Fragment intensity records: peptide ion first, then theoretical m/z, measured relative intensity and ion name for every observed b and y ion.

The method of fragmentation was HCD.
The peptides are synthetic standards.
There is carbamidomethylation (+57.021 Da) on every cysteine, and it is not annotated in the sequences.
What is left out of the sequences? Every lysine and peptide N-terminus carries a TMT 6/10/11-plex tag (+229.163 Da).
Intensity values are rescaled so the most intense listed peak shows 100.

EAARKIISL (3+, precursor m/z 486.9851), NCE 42
132.102 | 42 (y1);
219.134 | 62 (y2);
329.198 | 38 (b4^2);
332.218 | 8 (y3);
359.213 | 62 (b1);
430.250 | 100 (b2);
501.287 | 62 (b3);
515.353 | 8 (y7^2);
550.871 | 54 (y8^2);
564.369 | 17 (b6^2);
657.388 | 42 (b4);
802.560 | 12 (y5)

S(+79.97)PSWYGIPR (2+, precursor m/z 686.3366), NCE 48
175.119 | 98 (y1);
272.172 | 100 (y2);
385.256 | 8 (y3);
397.169 | 31 (b1);
442.277 | 31 (y4);
605.341 | 27 (y5);
791.420 | 10 (y6);
878.452 | 15 (y7);
975.505 | 17 (y8)

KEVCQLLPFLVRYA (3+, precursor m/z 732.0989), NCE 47
253.118 | 12 (y2);
294.218 | 18 (b1^2);
358.739 | 100 (b2^2);
408.273 | 38 (b3^2);
409.219 | 20 (y3);
488.289 | 83 (b4^2);
508.288 | 12 (y4);
552.318 | 98 (b5^2);
587.428 | 16 (b1);
608.860 | 48 (b6^2);
621.372 | 16 (y5);
665.402 | 20 (b7^2);
716.471 | 25 (b2);
768.440 | 23 (y6);
815.539 | 11 (b3);
865.493 | 58 (y7);
975.570 | 10 (b4);
978.577 | 11 (y8);
1091.661 | 7 (y9);
1103.628 | 13 (b5);
1216.712 | 4 (b6);
1219.720 | 4 (y10)

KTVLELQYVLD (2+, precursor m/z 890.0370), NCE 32
247.129 | 4 (y2);
515.339 | 16 (b5^2);
571.881 | 19 (b6^2);
587.428 | 1 (b1);
635.910 | 100 (b7^2);
717.442 | 59 (b8^2);
766.976 | 22 (b9^2);
787.544 | 2 (b3);
823.518 | 3 (b10^2);
900.628 | 2 (b4);
1029.671 | 4 (b5);
1142.755 | 5 (b6);
1270.813 | 6 (b7);
1433.877 | 2 (b8)

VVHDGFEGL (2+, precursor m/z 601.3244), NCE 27
132.102 | 2 (y1);
189.123 | 3 (y2);
318.166 | 4 (y3);
329.239 | 2 (b1);
340.700 | 3 (b4^2);
369.211 | 8 (b5^2);
428.307 | 9 (b2);
442.745 | 28 (b6^2);
465.234 | 3 (y4);
507.266 | 100 (b7^2);
522.256 | 3 (y5);
535.777 | 56 (b8^2);
565.366 | 23 (b3);
637.283 | 6 (y6);
680.393 | 9 (b4);
737.414 | 5 (b5);
774.342 | 4 (y7);
884.483 | 5 (b6);
1013.525 | 2 (b7)